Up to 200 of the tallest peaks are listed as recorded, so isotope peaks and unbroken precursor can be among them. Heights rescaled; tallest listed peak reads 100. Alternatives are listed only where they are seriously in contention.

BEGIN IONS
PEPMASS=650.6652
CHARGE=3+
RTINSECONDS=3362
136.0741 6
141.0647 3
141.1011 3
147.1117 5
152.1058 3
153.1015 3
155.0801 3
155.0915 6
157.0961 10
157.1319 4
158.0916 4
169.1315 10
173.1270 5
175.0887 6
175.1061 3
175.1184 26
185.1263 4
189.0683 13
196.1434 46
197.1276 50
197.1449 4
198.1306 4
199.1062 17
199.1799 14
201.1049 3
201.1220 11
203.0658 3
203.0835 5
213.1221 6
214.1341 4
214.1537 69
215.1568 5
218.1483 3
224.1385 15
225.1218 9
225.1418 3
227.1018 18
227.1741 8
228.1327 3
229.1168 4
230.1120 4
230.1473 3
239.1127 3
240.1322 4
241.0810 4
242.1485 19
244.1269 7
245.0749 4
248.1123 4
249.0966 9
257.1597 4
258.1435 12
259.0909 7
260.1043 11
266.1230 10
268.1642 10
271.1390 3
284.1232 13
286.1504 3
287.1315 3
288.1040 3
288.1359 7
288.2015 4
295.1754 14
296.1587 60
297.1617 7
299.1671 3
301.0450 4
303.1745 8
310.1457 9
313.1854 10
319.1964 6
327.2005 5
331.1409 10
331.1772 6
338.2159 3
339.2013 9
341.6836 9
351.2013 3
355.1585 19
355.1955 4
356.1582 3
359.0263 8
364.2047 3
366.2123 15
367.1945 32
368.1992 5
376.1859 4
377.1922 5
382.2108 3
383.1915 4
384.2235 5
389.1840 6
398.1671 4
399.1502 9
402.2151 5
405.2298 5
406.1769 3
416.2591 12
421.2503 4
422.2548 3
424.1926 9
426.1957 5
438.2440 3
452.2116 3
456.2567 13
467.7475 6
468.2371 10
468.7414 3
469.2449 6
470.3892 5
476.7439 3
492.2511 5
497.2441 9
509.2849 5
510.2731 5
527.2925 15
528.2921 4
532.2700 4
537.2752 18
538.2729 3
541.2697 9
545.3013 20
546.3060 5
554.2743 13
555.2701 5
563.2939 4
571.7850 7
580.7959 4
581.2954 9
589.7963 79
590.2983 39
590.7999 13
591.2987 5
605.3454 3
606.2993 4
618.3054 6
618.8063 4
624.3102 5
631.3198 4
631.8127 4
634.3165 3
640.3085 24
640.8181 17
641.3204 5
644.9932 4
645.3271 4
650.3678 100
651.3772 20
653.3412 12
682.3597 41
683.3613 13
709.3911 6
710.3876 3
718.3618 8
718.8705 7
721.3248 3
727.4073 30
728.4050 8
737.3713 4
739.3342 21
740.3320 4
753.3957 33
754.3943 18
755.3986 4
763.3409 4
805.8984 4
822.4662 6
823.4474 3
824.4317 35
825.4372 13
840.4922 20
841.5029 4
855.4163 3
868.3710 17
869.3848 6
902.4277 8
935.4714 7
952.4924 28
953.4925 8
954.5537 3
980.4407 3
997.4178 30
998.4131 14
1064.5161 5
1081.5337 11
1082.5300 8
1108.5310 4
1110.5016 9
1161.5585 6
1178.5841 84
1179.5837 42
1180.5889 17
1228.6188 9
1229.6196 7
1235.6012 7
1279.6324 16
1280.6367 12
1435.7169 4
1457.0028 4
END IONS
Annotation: 157.0961 [internal-GV]; 157.1319 [internal-IA-CO]; 158.0916 [y1-NH3]; 173.1270 [internal-VT-CO]; 175.0887 [internal-AM-CO]; 175.1184 [y1]; 185.1263 [internal-IA]; 189.0683 [internal-MG]; 199.1062 [internal-TP]; 201.1220 [internal-VT]; 203.0835 [internal-AM]; 214.1537 [a2]; 215.1568 [a2 isotope]; 224.1385 [b2-H2O]; 225.1218 [b2-NH3]; 225.1418 [b2-H2O isotope]; 227.1018 [internal-PE]; 240.1322 [internal-GVT-H2O]; 242.1485 [b2]; 258.1435 [internal-GVT]; 260.1043 [internal-AMG]; 271.1390 [internal-QAA]; 286.1504 [y2-NH3]; 288.1359 [internal-MGV]; 295.1754 [b3-H2O]; 296.1587 [b3-NH3]; 297.1617 [b3-NH3 isotope]; 303.1745 [y2]; 313.1854 [b3]; 331.1409 [internal-AAMG]; 341.6836 [y5++]; 355.1585 [internal-PEQ]; 355.1955 [internal-GVTP]; 356.1582 [internal-PEQ isotope]; 366.2123 [b4-H2O]; 367.1945 [b4-NH3]; 368.1992 [b4-NH3 isotope]; 384.2235 [b4]; 389.1840 [internal-MGVT]; 416.2591 [y3]; 426.1957 [internal-PEQA]; 467.7475 [y8-H2O++]; 468.2371 [y8-NH3++]; 468.7414 [y8-NH3++ isotope]; 476.7439 [y8++]; 527.2925 [y4-H2O]; 528.2921 [y4-H2O isotope]; 532.2700 [y9-H2O++]; 541.2697 [y9++]; 545.3013 [y4]; 546.3060 [y4 isotope]; 554.2743 [b6-H2O]; 580.7959 [y10-H2O++]; 589.7963 [y10++]; 590.2983 [y10++ isotope]; 590.7999 [y10++ 2nd isotope]; 591.2987 [y10++ 3rd isotope]; 631.3198 [y11-H2O++]; 631.8127 [y11-NH3++]; 644.9932 [parent-NH3+++]; 645.3271 [parent-NH3+++ isotope]; 653.3412 [b7-H2O]; 682.3597 [y5]; 683.3613 [y5 isotope]; 718.3618 [y13++]; 753.3957 [y6]; 754.3943 [y6 isotope]; 755.3986 [y6 2nd isotope]; 824.4317 [y7]; 825.4372 [y7 isotope]; 935.4714 [y8-NH3]; 952.4924 [y8]; 953.4925 [y8 isotope]; 1064.5161 [y9-NH3]; 1081.5337 [y9]; 1082.5300 [y9 isotope]; 1108.5310 [b11-H2O]; 1161.5585 [y10-NH3]; 1178.5841 [y10]; 1179.5837 [y10 isotope]; 1180.5889 [y10 2nd isotope]; 1279.6324 [y11]; 1280.6367 [y11 isotope]; 1435.7169 [y13]
Interpretation: QIAAMGVTPEQAAHEIQR - near certain, 99%
Precursor mass error: -2.6 ppm | Matched intensity: 56% | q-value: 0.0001 | Protein: Putative helicase (NITMOv2_3787, A0A0K2GGT4) | Species: Nitrospira moscoviensis

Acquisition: Sampled organism(s): Nitrospira moscoviensis. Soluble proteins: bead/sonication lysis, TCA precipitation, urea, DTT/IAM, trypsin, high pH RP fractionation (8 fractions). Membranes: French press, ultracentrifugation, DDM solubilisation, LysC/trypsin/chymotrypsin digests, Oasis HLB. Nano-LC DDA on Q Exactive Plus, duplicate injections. The sample: run type: fraction series; strain: M-1; genome: NZ_CP011801.1; material: cells; medium: NOB mineral salts medium with nitrite; setting: membrane bioreactor, steady state; extract: soluble protein fraction, high pH reversed-phase fractionated; fraction: high pH fraction 4. The protease here was trypsin.